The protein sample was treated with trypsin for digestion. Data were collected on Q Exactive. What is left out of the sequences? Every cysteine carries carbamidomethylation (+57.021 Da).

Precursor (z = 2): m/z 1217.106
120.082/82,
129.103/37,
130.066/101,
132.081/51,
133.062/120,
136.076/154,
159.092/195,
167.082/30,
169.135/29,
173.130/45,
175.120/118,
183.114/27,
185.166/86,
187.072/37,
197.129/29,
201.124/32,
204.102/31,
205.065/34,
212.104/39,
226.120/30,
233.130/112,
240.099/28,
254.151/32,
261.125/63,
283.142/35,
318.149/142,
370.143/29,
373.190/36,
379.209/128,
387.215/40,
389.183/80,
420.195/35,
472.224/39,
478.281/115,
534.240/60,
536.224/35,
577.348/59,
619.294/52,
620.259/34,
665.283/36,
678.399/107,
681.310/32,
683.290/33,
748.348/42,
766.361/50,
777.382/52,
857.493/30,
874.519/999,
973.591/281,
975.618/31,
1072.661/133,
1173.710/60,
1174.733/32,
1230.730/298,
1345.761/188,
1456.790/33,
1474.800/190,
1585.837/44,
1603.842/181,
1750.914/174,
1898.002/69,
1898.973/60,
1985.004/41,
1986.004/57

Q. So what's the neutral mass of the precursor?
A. The neutral mass is 2432.197 Da, from (m/z − 1.00728) × 2.

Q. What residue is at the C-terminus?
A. Arginine [R].

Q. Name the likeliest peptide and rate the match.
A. LGM[Oxidation]MSFFEEDGTVVPVTVVGFR
Conf.: 90%
Competing matches: LGMM[Oxidation]SFFEEDGTVVPVTVVGFR - 5%

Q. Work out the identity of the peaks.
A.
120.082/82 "immonium F",
129.103/37 "unknown",
130.066/101 "unknown",
132.081/51 "unknown",
133.062/120 "unknown",
136.076/154 "unknown",
159.092/195 "unknown",
167.082/30 "unknown",
169.135/29 "int VP-CO",
173.130/45 "int TV-CO",
175.120/118 "y1",
183.114/27 "int TV-H2O",
185.166/86 "unknown",
187.072/37 "unknown",
197.129/29 "int VP",
201.124/32 "int TV",
204.102/31 "unknown",
205.065/34 "int GM[Oxidation]",
212.104/39 "unknown",
226.120/30 "unknown",
233.130/112 "unknown",
240.099/28 "unknown",
254.151/32 "b3-CH4SO",
261.125/63 "unknown",
283.142/35 "unknown",
318.149/142 "b3",
370.143/29 "unknown",
373.190/36 "unknown",
379.209/128 "y3",
387.215/40 "unknown",
389.183/80 "unknown",
420.195/35 "unknown",
472.224/39 "b5-CH4SO",
478.281/115 "y4",
534.240/60 "unknown",
536.224/35 "b5",
577.348/59 "y5",
619.294/52 "b6-CH4SO",
620.259/34 "unknown",
665.283/36 "b6-H2O",
678.399/107 "y6",
681.310/32 "unknown",
683.290/33 "b6",
748.348/42 "unknown",
766.361/50 "b7-CH4SO",
777.382/52 "unknown",
857.493/30 "y8-NH3",
874.519/999 "y8",
973.591/281 "y9",
975.618/31 "unknown",
1072.661/133 "y10",
1173.710/60 "y11",
1174.733/32 "unknown",
1230.730/298 "y12",
1345.761/188 "y13",
1456.790/33 "y14-H2O",
1474.800/190 "y14",
1585.837/44 "y15-H2O",
1603.842/181 "y15",
1750.914/174 "y16",
1898.002/69 "y17",
1898.973/60 "unknown",
1985.004/41 "y18",
1986.004/57 "y18 isotope"

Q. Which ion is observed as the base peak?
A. The m/z 874.519 peak is y8, meaning the last 8 residues (PVTVVGFR), charge 1+.

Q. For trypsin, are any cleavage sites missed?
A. Missed cleavages: none.